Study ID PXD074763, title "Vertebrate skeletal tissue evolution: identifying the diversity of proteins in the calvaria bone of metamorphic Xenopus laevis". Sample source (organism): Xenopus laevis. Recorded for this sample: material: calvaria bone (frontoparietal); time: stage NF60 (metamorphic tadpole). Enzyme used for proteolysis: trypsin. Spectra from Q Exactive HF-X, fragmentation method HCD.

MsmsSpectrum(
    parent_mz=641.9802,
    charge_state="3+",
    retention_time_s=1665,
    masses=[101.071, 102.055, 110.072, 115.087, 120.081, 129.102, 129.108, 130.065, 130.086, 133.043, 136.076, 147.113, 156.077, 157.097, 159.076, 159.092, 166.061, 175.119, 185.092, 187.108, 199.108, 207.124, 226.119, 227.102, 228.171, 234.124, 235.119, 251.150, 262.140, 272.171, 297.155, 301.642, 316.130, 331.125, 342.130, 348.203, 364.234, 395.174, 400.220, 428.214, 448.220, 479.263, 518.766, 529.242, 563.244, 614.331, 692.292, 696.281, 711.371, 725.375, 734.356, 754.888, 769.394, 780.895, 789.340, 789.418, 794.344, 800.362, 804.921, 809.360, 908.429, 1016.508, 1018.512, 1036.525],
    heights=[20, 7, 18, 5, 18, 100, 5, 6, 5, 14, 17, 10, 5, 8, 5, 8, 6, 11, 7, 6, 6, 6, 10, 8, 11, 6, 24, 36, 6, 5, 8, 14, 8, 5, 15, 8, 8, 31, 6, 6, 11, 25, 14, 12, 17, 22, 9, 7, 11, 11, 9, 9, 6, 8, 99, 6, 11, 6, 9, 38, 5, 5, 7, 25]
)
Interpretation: VKPHLMSQDVPEDWDK
Match confidence: 99%
Alternative assignments: none in contention
Precursor error: -0.5 ppm
Matched intensity: 48%
Bonds covered: 9 of 15
Measured neutral mass: 1922.919 Da
Residues the ladder does not order: V1-K2, H4-D9
Fragment ions: 129.102 = y1-H2O+ | 789.340 = y6+ | 395.174 = y6++ | 1036.525 = b9+ | 101.071 = Imm-Q | 110.072 = Imm-H | 563.244 = y4+ | 342.130 = int(PED) | 518.766 = b9++ | 448.220 = y3+ | 228.171 = b2+ | 147.113 = y1+ | 692.292 = y5+ | 348.203 = int(PHL) | 159.092 = Imm-W | 1018.512 = b9-H2O+ | 102.055 = Imm-E | 262.140 = y2+ | 800.362 = y13++ | 130.086 = y1-NH3+ | 331.125 = int(SQD)